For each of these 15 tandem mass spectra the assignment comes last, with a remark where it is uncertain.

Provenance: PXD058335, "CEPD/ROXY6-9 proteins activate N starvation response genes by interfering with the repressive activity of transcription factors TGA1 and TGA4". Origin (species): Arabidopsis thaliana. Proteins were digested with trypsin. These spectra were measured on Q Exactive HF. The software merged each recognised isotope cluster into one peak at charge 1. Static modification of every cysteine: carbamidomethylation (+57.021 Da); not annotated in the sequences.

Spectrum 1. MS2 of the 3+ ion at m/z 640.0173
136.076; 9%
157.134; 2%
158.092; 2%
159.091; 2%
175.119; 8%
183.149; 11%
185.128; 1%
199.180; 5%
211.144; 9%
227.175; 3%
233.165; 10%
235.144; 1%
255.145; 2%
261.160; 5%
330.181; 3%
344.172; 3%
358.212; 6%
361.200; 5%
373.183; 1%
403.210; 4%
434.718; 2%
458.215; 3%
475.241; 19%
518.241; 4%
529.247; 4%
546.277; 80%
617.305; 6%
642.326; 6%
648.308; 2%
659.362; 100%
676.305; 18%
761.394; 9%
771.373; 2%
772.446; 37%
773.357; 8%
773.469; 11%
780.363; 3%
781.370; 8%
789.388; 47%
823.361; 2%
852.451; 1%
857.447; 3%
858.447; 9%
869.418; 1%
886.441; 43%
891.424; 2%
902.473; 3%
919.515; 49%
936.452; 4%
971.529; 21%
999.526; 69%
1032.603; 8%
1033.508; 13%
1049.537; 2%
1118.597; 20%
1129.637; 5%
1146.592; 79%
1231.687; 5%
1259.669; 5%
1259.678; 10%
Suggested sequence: FNREELPLFILANWR (confident)
Monoisotopic mass: 1917.0261 Da | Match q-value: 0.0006 | Cleavage: one end was not made by the enzyme
Ions assigned:
  659.362 y5
  546.277 y4
  1146.592 b9
  999.526 b8
  919.515 y7
  789.388 b6
  886.441 b7
  772.446 y6
  971.529 a8
  1118.597 a9
  475.241 y3
  676.305 b5
  183.149 internal LP-CO
  233.165 internal LF-CO
  1259.678 b10
  211.144 internal LP
  858.447 a7
  761.394 a6
  1032.603 y8
  175.119 y1
  358.212 internal PLF
  199.180 internal IL-CO
  361.200 y2
  1231.687 a10
  261.160 internal LF
  529.247 b4-H2O
  344.172 y2-NH3
  330.181 y5++
  227.175 internal IL
  458.215 y3-NH3
  159.091 immonium W
  158.092 y1-NH3
  157.134 internal LA-CO
  648.308 a5
  771.373 b6-H2O
  434.718 b7-H2O++
  869.418 b7-NH3
  185.128 internal LA

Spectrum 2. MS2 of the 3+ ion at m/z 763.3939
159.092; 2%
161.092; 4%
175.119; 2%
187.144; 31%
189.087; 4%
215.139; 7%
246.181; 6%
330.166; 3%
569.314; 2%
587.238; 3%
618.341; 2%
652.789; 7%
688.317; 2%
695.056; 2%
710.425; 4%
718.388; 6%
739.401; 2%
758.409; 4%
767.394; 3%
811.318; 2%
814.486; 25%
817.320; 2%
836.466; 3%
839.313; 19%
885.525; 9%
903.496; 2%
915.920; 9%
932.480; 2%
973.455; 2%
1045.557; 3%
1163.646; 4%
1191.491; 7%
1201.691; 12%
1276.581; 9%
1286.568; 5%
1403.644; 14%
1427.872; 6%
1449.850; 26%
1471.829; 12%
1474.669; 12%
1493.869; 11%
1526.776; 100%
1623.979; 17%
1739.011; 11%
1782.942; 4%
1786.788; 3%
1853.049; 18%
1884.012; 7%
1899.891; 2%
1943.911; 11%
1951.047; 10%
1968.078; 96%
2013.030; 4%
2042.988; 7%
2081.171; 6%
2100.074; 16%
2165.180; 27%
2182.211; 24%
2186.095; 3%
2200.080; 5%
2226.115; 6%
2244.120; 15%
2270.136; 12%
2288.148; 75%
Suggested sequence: unassigned

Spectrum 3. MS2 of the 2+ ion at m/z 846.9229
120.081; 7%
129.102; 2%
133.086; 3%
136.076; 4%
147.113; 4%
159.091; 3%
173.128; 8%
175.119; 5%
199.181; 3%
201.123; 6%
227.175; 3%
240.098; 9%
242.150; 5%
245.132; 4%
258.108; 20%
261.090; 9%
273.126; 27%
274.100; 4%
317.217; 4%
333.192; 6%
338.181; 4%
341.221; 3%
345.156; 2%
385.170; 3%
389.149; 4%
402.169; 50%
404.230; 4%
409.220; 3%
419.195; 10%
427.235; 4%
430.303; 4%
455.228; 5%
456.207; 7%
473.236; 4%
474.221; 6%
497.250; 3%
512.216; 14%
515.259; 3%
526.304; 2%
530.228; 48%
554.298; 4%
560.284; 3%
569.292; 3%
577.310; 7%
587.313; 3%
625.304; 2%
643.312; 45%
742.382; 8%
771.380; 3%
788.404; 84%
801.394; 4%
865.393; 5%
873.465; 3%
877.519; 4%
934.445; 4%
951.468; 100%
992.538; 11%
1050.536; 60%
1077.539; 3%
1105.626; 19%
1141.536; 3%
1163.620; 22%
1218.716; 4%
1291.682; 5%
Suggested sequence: [Formyl]-LMEQLVYPNPAAYR (probable)
Monoisotopic mass: 1691.8341 Da | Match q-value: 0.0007
Ions assigned:
  951.468 y8
  788.404 y7
  1050.536 y9
  402.169 b3
  530.228 b4
  643.312 b5
  273.126 b2
  1163.620 y10
  258.108 internal EQ
  512.216 b4-H2O
  240.098 internal EQ-H2O
  261.090 internal ME
  742.382 b6
  577.310 y5
  242.150 internal QL
  175.119 y1
  1291.682 y11
  245.132 a2
  136.076 immonium Y
  934.445 y8-NH3
  338.181 y2
  389.149 internal MEQ
  771.380 y7-NH3
  341.221 internal QLV
  409.220 y3
  560.284 y5-NH3
  625.304 b5-H2O

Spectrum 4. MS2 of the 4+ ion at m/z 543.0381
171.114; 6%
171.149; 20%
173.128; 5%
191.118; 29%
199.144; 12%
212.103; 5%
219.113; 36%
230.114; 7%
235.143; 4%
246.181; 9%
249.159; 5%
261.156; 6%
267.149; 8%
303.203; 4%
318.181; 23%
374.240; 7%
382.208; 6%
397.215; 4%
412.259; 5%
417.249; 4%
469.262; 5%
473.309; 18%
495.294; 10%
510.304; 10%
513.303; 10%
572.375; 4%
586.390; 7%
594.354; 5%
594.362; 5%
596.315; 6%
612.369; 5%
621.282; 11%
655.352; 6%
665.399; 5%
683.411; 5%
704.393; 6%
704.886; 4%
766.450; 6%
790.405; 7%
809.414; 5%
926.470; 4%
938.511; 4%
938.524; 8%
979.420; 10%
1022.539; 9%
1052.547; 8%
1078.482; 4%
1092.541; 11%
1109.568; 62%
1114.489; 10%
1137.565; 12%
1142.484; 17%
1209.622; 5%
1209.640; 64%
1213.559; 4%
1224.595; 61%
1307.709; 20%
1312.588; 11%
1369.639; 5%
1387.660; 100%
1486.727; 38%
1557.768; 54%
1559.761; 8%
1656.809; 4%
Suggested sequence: LGIQTVAVYSDADRD[Dehydrated]SLHVK (unlikely); LGIQTVAVYSDAD[Dehydrated]RDSLHVK (unlikely); LGIQTVAVYSD[Dehydrated]ADRDSLHVK (unlikely); LGIQTVAVYSDADRDS[Dehydrated]LHVK (unlikely)
Localization is not certain.
Ions assigned (top candidate):
  1387.660 y12
  1224.595 y11
  1557.768 y14
  1486.727 y13
  1137.565 y10
  495.294 b5-H2O
  513.303 b5
  246.181 y2
  1022.539 y9
  171.114 b2
  665.399 b7-H2O
  683.411 b7
  594.362 b6-H2O
  412.259 b4
  612.369 b6
  1369.639 y12-H2O

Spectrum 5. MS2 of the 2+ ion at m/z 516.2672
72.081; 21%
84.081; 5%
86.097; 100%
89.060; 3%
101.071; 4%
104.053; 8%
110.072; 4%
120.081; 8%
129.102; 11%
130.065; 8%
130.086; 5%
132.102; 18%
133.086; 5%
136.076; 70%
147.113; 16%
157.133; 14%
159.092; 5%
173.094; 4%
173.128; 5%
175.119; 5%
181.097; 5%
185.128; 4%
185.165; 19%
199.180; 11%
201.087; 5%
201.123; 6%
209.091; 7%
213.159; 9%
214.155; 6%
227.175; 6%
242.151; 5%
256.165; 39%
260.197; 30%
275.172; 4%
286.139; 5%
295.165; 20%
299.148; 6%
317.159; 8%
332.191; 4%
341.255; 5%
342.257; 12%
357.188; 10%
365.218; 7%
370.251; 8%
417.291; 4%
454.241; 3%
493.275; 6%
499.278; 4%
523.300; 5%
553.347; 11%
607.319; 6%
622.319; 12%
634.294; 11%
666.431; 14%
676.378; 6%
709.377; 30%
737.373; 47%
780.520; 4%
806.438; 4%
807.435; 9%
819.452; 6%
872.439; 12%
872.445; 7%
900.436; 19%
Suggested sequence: AERPPWYL (probable)
Monoisotopic mass: 1030.5236 Da | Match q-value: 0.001 | Cleavage: one end was not made by the enzyme
Ions assigned:
  86.097 immonium L/I
  136.076 immonium Y
  737.373 b6
  709.377 a6
  295.165 y2
  900.436 b7
  132.102 y1
  872.439 a7
  357.188 b3
  159.092 immonium W
  201.087 b2
  173.094 a2
  454.241 b4

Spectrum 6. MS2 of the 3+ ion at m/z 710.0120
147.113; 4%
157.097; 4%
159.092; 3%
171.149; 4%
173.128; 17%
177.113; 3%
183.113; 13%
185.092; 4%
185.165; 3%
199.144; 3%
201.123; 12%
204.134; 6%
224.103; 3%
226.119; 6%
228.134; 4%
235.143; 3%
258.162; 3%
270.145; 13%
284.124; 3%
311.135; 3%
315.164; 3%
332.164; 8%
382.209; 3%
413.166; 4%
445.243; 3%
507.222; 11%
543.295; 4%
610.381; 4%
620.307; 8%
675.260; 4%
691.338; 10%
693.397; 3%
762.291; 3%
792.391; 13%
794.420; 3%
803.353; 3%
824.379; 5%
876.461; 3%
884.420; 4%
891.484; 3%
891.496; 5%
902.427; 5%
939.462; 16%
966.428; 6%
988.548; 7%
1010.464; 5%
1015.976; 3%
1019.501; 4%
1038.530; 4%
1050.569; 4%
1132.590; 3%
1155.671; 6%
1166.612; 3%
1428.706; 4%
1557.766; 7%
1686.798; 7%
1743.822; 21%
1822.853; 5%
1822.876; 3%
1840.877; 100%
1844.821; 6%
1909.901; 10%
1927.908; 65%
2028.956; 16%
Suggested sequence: VTSPGEEFDKVFTAICE[Methyl]GK (probable)
Monoisotopic mass: 2127.0194 Da | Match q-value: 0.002
Ions assigned:
  1840.877 y16
  1927.908 y17
  1743.822 y15
  173.128 a2
  939.462 y8
  2028.956 y18
  183.113 b2-H2O
  270.145 b3-H2O
  792.391 y7
  201.123 b2
  507.222 y4
  1909.901 y17-H2O
  691.338 y6
  620.307 y5
  1686.798 y14
  1557.766 y13
  204.134 y2
  675.260 internal PGEEFD
  157.097 internal SP-CO
  1038.530 y9
  185.092 internal SP
  413.166 internal PGEE
  147.113 y1
  1428.706 y12
  1166.612 y10
  1822.876 y16-H2O
  284.124 internal PGE

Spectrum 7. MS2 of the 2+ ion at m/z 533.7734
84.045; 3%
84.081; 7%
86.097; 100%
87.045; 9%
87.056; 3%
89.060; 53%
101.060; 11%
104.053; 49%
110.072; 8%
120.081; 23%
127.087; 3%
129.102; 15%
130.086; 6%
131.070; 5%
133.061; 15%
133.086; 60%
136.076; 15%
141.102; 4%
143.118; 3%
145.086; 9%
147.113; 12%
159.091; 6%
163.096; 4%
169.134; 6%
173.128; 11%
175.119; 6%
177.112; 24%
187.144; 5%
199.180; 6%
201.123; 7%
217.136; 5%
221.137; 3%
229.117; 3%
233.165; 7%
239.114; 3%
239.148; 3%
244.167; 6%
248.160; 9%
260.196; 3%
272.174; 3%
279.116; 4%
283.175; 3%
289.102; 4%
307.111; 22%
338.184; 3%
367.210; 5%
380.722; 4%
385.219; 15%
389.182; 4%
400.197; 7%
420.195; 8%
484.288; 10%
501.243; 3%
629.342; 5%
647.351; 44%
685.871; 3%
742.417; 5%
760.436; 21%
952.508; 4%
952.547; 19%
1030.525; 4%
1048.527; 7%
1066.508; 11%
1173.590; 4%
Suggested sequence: [Formyl]-FMIYVHTK (likely)
Ions assigned:
  86.097 immonium L/I
  104.053 immonium M
  647.351 y5
  120.081 immonium F
  307.111 b2
  760.436 y6
  129.102 y1-H2O
  385.219 y3
  136.076 immonium Y
  147.113 y1
  484.288 y4
  248.160 y2
  420.195 b3
  110.072 immonium H
  400.197 internal YVH
  84.081 immonium K-NH3
  130.086 y1-NH3
  367.210 y3-H2O
  629.342 y5-H2O
  289.102 b2-H2O
  279.116 a2
  380.722 y6++
  239.114 internal HT
  501.243 internal YVHT
  338.184 internal VHT

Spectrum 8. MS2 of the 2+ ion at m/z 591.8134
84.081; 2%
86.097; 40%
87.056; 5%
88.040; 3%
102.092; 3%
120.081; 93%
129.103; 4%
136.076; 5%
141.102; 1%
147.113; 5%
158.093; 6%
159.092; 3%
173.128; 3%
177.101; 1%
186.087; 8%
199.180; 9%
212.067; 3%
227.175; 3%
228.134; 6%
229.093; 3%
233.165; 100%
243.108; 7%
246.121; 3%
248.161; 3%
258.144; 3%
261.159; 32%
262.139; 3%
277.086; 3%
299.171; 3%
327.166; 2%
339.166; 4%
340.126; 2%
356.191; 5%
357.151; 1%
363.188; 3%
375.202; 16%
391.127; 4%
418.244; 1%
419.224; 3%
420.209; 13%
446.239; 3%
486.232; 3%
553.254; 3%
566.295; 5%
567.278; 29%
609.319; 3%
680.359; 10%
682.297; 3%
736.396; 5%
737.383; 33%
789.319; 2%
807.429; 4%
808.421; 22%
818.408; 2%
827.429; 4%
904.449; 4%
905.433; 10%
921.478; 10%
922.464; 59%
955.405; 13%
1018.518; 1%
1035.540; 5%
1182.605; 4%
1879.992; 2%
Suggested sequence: FLNAGIFGS[Formyl]TK (likely); FLNAGIFGST[Formyl]K (unlikely)
Localization is not certain.
Organism: Arabidopsis thaliana
Ions assigned (top candidate):
  233.165 a2
  120.081 immonium F
  922.464 y9
  86.097 immonium L/I
  737.383 y7
  261.159 b2
  567.278 y5
  808.421 y8
  375.202 b3
  420.209 y4
  680.359 y6
  905.433 y9-NH3
  186.087 internal NA
  243.108 internal NAG
  228.134 internal LN
  158.093 internal NA-CO
  87.056 immonium N
  1035.540 y10
  356.191 internal LNAG
  147.113 y1
  129.103 y1-H2O
  904.449 y9-H2O
  363.188 y3
  248.161 y2
  299.171 internal LNA
  446.239 b4
  486.232 b5-NH3
  84.081 immonium K-NH3
  418.244 a4

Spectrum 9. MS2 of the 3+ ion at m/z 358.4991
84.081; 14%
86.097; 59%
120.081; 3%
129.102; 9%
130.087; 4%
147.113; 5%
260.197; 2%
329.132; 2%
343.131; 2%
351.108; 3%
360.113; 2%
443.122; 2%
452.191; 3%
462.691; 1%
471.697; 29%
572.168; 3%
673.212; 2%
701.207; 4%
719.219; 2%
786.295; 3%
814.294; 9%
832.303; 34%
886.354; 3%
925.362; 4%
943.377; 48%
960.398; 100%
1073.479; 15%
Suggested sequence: IGAFEEELK, carrying a calcium ion in place of two protons (+37.947 Da) at an undetermined site (probable)
Ions assigned:
  960.398 y8
  86.097 immonium L/I
  943.377 y8-NH3
  471.697 y8-H2O++
  1073.479 precursor
  84.081 immonium K-NH3
  129.102 y1-H2O
  814.294 b7
  147.113 y1
  130.087 y1-NH3
  452.191 y7++
  886.354 y7-NH3
  120.081 immonium F
  786.295 a7
  260.197 y2

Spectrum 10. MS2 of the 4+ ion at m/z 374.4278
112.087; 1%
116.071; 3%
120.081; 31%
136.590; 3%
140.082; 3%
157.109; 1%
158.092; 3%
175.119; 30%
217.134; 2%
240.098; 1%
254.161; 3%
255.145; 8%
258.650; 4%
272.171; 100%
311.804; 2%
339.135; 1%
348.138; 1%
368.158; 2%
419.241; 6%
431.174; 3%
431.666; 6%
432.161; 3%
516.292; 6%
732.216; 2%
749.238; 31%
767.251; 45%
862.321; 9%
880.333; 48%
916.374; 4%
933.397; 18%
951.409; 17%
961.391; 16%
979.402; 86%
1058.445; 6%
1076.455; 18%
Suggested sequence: EQQIDDLVPFPR + a calcium ion in place of two protons (+37.947 Da) (site open) (probable)
Ions assigned:
  272.171 y2
  979.402 b8
  880.333 b7
  767.251 b6
  749.238 b6-H2O
  120.081 immonium F
  175.119 y1
  1076.455 b9
  951.409 a8
  961.391 b8-H2O
  862.321 b7-H2O
  255.145 y2-NH3
  1058.445 b9-H2O
  516.292 y4
  419.241 y3
  258.650 y4++
  136.590 y2++
  254.161 y2-H2O
  158.092 y1-NH3
  368.158 b3-H2O
  240.098 b2-H2O
  112.087 immonium R-NH3
  157.109 y1-H2O

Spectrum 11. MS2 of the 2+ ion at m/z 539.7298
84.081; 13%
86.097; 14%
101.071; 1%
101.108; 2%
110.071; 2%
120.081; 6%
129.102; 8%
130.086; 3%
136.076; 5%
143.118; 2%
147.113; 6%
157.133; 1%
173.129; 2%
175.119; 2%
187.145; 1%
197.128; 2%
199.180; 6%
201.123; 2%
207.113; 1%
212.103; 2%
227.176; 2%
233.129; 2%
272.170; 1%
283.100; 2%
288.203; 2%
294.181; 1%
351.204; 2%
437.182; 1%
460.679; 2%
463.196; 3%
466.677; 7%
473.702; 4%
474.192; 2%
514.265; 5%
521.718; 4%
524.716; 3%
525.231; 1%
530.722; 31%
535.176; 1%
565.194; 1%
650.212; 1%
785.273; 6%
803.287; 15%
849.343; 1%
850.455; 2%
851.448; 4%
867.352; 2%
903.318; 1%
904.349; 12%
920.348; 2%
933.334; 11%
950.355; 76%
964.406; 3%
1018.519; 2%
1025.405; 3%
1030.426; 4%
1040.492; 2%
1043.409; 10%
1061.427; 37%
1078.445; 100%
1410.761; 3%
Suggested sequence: NPSLDYGFK + a calcium ion in place of two protons (+37.947 Da) (site open) (likely)
Ions assigned:
  1078.445 precursor
  530.722 precursor-H2O++
  86.097 immonium L/I
  84.081 immonium K-NH3
  129.102 y1-H2O
  120.081 immonium F
  147.113 y1
  785.273 b7
  514.265 y4
  136.076 immonium Y
  473.702 y8-H2O++
  130.086 y1-NH3
  964.406 y8
  474.192 y8-NH3++
  867.352 y7
  101.108 immonium K
  212.103 b2
  351.204 y3
  565.194 b5
  650.212 y5-NH3
  294.181 y2
  849.343 y7-H2O

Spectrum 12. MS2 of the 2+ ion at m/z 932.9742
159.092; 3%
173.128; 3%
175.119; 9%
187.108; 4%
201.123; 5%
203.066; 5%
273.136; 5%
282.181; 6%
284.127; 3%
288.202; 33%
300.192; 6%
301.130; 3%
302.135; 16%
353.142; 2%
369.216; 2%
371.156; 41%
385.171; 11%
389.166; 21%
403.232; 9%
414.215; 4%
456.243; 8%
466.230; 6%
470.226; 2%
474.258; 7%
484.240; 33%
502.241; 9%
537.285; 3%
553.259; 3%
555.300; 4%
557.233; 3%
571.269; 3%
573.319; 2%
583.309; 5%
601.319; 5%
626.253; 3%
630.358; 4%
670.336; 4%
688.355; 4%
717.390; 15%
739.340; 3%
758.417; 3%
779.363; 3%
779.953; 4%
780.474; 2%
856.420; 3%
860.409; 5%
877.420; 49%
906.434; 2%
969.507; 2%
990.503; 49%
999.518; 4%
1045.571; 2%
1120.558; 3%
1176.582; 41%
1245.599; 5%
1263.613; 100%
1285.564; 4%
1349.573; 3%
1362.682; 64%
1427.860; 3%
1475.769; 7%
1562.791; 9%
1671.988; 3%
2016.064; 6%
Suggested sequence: SDVSIVSWLCSQVDLR as its M+1 isotope (probable)
Monoisotopic mass: 1862.9196 Da | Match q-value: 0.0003
Ions assigned:
  1263.613 y10
  1362.682 y11
  990.503 y8
  877.420 y7
  371.156 b4-H2O
  1176.582 y9
  288.202 y2
  484.240 b5-H2O
  389.166 b4
  302.135 b3
  717.390 y6
  1562.791 y13
  175.119 y1
  403.232 y3
  456.243 internal QVDL
  1475.769 y12
  282.181 internal VSI-H2O
  300.192 internal VSI
  601.319 b6
  203.066 b2
  583.309 b6-H2O
  201.123 internal SI
  1245.599 y10-H2O
  187.108 internal VS
  670.336 b7-H2O
  630.358 y5
  688.355 b7
  856.420 b8-H2O
  173.128 internal SI-CO
  284.127 b3-H2O
  159.092 immonium W
  969.507 b9-H2O

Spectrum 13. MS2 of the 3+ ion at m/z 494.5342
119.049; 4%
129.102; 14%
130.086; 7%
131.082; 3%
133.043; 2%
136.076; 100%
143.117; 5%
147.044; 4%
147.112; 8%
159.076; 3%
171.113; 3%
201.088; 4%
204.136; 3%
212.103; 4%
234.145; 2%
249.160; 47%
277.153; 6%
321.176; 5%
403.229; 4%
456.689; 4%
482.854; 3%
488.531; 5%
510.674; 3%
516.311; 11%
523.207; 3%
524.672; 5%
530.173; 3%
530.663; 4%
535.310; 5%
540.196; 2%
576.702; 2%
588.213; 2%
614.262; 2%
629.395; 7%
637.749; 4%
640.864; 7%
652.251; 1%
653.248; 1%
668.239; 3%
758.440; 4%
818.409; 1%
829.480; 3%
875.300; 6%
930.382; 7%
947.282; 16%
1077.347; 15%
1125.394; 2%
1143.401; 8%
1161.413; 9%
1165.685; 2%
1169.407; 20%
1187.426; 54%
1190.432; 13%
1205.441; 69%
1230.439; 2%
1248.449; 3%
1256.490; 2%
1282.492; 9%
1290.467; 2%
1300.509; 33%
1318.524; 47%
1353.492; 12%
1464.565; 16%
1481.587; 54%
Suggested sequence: YICDNQDTISSK + a calcium ion in place of two protons (+37.947 Da) (site open) (probable)
Organism: Bos taurus
Ions assigned:
  136.076 immonium Y
  1205.441 y10
  1187.426 y10-H2O
  1481.587 precursor
  1318.524 y11
  249.160 a2
  1300.509 y11-H2O
  947.282 b7
  129.102 y1-H2O
  1161.413 b9
  147.112 y1
  1143.401 b9-H2O
  930.382 y8
  130.086 y1-NH3
  277.153 b2
  535.310 y5
  321.176 y3
  488.531 precursor-H2O+++
  456.689 y8-H2O++
  523.207 y9++
  1248.449 b10
  1230.439 b10-H2O
  234.145 y2
  133.043 immonium C(cam)

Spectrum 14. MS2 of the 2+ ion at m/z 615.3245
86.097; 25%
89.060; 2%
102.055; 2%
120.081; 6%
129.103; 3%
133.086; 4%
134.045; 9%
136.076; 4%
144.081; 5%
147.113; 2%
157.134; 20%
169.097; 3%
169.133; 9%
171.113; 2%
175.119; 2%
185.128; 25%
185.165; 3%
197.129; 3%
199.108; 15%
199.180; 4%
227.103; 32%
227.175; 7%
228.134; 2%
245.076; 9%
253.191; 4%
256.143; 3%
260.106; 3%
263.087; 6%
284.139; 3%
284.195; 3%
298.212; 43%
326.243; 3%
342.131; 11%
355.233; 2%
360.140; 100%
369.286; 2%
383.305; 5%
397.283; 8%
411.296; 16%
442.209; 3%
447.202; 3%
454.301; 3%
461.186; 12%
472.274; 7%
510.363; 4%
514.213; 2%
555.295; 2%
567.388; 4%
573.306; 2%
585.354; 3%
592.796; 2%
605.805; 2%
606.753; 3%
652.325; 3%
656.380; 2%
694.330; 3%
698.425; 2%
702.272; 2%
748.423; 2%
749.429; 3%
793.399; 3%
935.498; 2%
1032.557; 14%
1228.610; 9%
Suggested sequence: AILLVGMATPED (confident)
Monoisotopic mass: 1228.6373 Da | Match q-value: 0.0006 | Cleavage: one end was not made by the enzyme
Ions assigned:
  360.140 y3
  298.212 b3
  227.103 internal PE
  185.128 b2
  86.097 immonium L/I
  157.134 a2
  411.296 b4
  199.108 internal TP
  461.186 y4
  342.131 y3-H2O
  245.076 y2-H2O
  134.045 y1
  227.175 internal IL
  263.087 y2
  199.180 internal IL-CO
  567.388 b6
  510.363 b5
  326.243 internal LLV
  260.106 internal GMA
  514.213 y5-H2O
  102.055 immonium E
  698.425 b7
  171.113 internal TP-CO
  702.272 y7-H2O

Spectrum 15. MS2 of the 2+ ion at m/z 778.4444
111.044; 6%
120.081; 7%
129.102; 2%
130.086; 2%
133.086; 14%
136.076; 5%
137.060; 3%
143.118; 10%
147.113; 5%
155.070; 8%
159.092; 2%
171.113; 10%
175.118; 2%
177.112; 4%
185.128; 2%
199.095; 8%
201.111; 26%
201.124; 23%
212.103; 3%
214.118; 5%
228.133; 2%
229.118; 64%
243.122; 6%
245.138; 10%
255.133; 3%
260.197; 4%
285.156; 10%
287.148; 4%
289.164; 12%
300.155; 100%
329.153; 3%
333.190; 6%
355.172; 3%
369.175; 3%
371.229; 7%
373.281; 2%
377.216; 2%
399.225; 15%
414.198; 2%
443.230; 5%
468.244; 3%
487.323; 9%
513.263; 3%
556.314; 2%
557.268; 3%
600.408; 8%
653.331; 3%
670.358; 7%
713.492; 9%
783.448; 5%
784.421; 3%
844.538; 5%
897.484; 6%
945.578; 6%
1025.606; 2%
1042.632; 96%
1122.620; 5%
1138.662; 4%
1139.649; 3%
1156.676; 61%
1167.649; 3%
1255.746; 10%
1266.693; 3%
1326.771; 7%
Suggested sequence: DIAVNPTMLLNLLK as its M+1 isotope (confident)
Monoisotopic mass: 1553.8851 Da | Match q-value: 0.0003
Ions assigned:
  300.155 b3
  1042.632 y9
  229.118 b2
  1156.676 y10
  201.124 a2
  399.225 b4
  171.113 internal AV
  1255.746 y11
  285.156 internal AVN
  143.118 internal AV-CO
  713.492 y6
  487.323 y4
  600.408 y5
  670.358 internal PTMLLN
  1326.771 y12
  371.229 a4
  945.578 y8
  844.538 y7
  214.118 internal VN
  147.113 y1
  443.230 internal PTML
  1138.662 y10-H2O
  260.197 y2
  513.263 b5
  1139.649 y10-NH3
  212.103 internal NP
  556.314 internal PTMLL
  1025.606 y9-NH3
  130.086 y1-NH3
  185.128 internal IA
  373.281 y3
  129.102 y1-H2O
  228.133 internal LN